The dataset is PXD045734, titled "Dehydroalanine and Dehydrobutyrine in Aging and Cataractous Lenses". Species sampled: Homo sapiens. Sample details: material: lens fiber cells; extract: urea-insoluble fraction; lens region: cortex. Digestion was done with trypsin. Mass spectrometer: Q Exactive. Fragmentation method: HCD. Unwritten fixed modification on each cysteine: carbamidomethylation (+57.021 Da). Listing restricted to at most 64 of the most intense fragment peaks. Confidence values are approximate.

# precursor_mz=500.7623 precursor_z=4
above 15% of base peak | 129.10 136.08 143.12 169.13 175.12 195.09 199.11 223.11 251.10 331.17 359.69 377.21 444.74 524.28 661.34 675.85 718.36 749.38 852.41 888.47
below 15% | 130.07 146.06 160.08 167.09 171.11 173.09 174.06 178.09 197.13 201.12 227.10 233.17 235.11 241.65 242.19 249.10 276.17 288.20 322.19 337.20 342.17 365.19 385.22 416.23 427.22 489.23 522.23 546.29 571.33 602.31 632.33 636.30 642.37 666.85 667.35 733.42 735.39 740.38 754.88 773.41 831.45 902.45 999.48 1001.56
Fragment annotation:
ion	m/z
y1 +R	175.12
y2 +T	276.17
y3 +T	377.21
y4 +F	524.28
y5 +H	661.34
y5^2	331.17
y6 +G	718.36
y6^2	359.69
y7 +L	831.45
y7^2	416.23
y8 +G	888.47
y8^2	444.74
y9 +L	1001.56
y11^2 +DF	632.33
y12^2 +S	675.85
y14^2 +GT	754.88
y15^3 +K	546.29
b2 +SY	251.10
b8	852.41
b9 +F	999.48
a2	223.11
precursor^3	667.35
internal LG-CO	143.12
internal GH-CO	167.09
internal LG	171.11
internal GH	195.09
internal IK	242.19
internal GLGH	365.19
Imm-Y	136.08
Proposed sequence: SYIKGTSDFLGLGHFTTR
Reliability: 0.99
Competing matches: nothing close
Modified residues: none
Theoretical neutral mass: 1999.0163 Da
Precursor error: +1.9 ppm
Intensity explained: 63%
Bond coverage: 15 of 17
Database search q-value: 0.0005
Taxon: Homo sapiens